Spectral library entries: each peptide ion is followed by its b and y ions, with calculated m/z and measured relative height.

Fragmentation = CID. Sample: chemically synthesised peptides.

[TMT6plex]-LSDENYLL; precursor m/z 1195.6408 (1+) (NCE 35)
343.25, 2.0 "b1+"
430.29, 3.0 "b2+"
545.31, 30.0 "b3+"
674.36, 15.0 "b4+"
788.40, 28.0 "b5+"
853.39, 1.0 "y7+"
951.46, 77.0 "b6+"
1064.55, 100.0 "b7+"

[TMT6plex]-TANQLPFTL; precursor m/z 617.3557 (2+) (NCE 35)
233.15, 4.0 "y2+"
477.27, 79.0 "y4+"
516.30, 1.0 "b3+"
590.35, 4.0 "y5+"
644.36, 5.0 "b4+"
757.44, 100.0 "b5+"
1001.56, 9.0 "b7+"

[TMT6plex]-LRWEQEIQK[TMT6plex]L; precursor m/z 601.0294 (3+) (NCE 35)
250.18, 6.0 "b2++"
343.25, 8.0 "b1+"
407.74, 25.0 "b4++"
430.28, 5.0 "y5++"
471.77, 15.0 "b5++"
489.36, 29.0 "y2+"
494.31, 1.0 "y6++"
499.36, 9.0 "b2+"
536.29, 100.0 "b6++"
592.83, 34.0 "b7++"
617.42, 33.0 "y3+"
656.86, 15.0 "b8++"
729.92, 7.0 "y9++"
730.50, 28.0 "y4+"
814.48, 15.0 "b4+"
835.49, 1.0 "b9++"
859.55, 13.0 "y5+"
942.54, 5.0 "b5+"
987.60, 7.0 "y6+"
1071.58, 7.0 "b6+"
1184.66, 5.0 "b7+"
1312.72, 3.0 "b8+"

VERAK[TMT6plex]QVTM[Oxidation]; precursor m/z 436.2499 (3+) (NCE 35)
166.05, 15.0 "y1+"
229.12, 2.0 "b2+"
267.10, 24.0 "y2+"
366.17, 6.0 "y3+"
385.22, 3.0 "b3+"
407.26, 13.0 "b5++"
426.25, 3.0 "y5++"
456.26, 1.0 "b4+"
461.77, 3.0 "y6++"
471.29, 31.0 "b6++"
494.23, 2.0 "y4+"
520.82, 100.0 "b7++"
539.82, 18.0 "y7++"
571.35, 92.0 "b8++"
604.34, 10.0 "y8++"

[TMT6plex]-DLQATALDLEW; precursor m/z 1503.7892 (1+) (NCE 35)
458.28, 2.0 "b2+"
586.34, 16.0 "b3+"
657.38, 13.0 "b4+"
758.42, 19.0 "b5+"
829.46, 24.0 "b6+"
942.55, 33.0 "b7+"
1057.57, 88.0 "b8+"
1159.60, 1.0 "y10+"
1170.66, 39.0 "b9+"
1299.70, 100.0 "b10+"

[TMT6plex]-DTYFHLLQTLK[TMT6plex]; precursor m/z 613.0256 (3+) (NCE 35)
345.20, 2.0 "b1+"
359.74, 2.0 "y4++"
376.28, 31.0 "y1+"
447.22, 99.0 "b5++"
472.82, 1.0 "y6++"
489.36, 34.0 "y2+"
503.76, 100.0 "b6++"
541.35, 4.0 "y7++"
560.31, 43.0 "b7++"
590.41, 43.0 "y3+"
624.33, 33.0 "b8++"
674.86, 13.0 "b9++"
718.47, 41.0 "y4+"
731.40, 7.0 "b10++"
746.94, 2.0 "y10++"
756.38, 21.0 "b4+"
831.55, 31.0 "y5+"
893.44, 11.0 "b5+"
944.63, 5.0 "y6+"
1006.52, 3.0 "b6+"
1119.60, 2.0 "b7+"

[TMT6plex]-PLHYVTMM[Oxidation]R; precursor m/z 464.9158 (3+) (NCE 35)
175.12, 7.7 "y1+"
289.19, 92.3 "b3++"
322.15, 3.8 "y2+"
370.72, 100.0 "b4++"
408.69, 11.5 "y6++"
420.25, 42.3 "b5++"
440.31, 84.6 "b2+"
453.19, 42.3 "y3+"
477.22, 3.8 "y7++"
536.30, 7.7 "b7++"
554.24, 96.1 "y4+"
577.37, 96.1 "b3+"
609.81, 11.5 "b8++"
653.31, 65.4 "y5+"
740.43, 7.7 "b4+"
816.37, 30.8 "y6+"

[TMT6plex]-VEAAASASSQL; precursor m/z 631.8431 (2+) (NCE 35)
260.16, 18.9 "y2+"
329.24, 10.8 "b1+"
347.19, 18.9 "y3+"
434.22, 37.8 "y4+"
458.28, 10.8 "b2+"
505.26, 24.3 "y5+"
529.32, 29.7 "b3+"
592.29, 40.5 "y6+"
600.36, 100.0 "b4+"
663.33, 16.2 "y7+"
671.39, 70.3 "b5+"
734.37, 13.5 "y8+"
758.42, 45.9 "b6+"
805.41, 5.4 "y9+"
829.46, 89.2 "b7+"
916.49, 67.5 "b8+"
934.45, 5.4 "y10+"
1003.53, 51.3 "b9+"
1131.58, 2.7 "b10+"

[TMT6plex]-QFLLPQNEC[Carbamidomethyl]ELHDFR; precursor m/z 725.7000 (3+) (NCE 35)
287.64, 2.0 "y4++"
322.19, 40.0 "y2+"
344.18, 3.0 "y5++"
358.23, 4.0 "b1+"
437.21, 7.0 "y3+"
488.72, 4.0 "y7++"
505.30, 12.0 "b2+"
553.24, 2.0 "y8++"
574.27, 12.0 "y4+"
610.26, 5.0 "y9++"
618.38, 44.0 "b3+"
687.36, 9.0 "y5+"
731.47, 53.0 "b4+"
779.36, 4.0 "y12++"
816.40, 6.0 "y6+"
835.90, 1.0 "y13++"
869.94, 9.0 "b12++"
909.44, 2.0 "y14++"
927.46, 100.0 "b13++"
956.58, 6.0 "b6+"
976.43, 13.0 "y7+"
1000.99, 7.0 "b14++"
1070.62, 2.0 "b7+"
1105.47, 6.0 "y8+"
1199.66, 3.0 "b8+"
1219.52, 9.0 "y9+"
1444.63, 4.0 "y11+"
1488.74, 1.0 "b10+"
1601.82, 2.0 "b11+"